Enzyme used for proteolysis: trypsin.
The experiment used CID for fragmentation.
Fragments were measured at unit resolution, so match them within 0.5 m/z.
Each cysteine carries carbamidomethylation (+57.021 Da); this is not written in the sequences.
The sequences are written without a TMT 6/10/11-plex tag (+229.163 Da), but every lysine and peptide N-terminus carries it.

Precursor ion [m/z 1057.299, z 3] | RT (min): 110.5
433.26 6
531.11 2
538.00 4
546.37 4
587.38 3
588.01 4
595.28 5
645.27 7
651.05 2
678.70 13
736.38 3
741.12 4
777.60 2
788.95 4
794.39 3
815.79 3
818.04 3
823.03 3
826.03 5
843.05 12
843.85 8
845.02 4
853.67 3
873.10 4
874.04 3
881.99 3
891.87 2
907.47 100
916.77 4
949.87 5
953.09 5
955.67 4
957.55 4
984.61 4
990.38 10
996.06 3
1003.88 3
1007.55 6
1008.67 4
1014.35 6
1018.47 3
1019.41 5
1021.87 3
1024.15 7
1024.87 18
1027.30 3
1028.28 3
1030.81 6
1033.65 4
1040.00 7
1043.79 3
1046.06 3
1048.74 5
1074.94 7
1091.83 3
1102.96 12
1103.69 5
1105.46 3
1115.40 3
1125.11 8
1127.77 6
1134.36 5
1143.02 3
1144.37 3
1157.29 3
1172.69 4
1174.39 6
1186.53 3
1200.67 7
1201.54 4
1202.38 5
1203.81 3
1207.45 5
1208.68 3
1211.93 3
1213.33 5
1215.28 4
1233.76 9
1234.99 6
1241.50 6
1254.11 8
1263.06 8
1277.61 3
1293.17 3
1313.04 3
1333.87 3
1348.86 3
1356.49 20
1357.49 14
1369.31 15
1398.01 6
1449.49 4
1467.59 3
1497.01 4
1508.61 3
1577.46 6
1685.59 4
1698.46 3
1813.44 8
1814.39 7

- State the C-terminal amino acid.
  K, that is, lysine.

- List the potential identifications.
  MTLELKPLSTLQPGVNSGTVVLGK
Certainty: secure

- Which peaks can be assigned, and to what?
  m/z 433.26: y2
m/z 546.37: y3
m/z 645.27: y4
m/z 678.70: y12^2
m/z 907.47: b12^2
m/z 984.61: b14^2
m/z 1024.87: b15-H2O^2
m/z 1233.76: y20^2
m/z 1254.11: b20-H2O^2
m/z 1356.49: y12
m/z 1357.49: y12+i
m/z 1369.31: b22^2

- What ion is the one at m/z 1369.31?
  m/z 1369.31: b22^2, the first 22 residues (MTLELKPLSTLQPGVNSGTVVL), charge 2+.

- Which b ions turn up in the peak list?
  b12, b14 and b22.

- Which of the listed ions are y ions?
  y2, y3, y4, y12 and y20.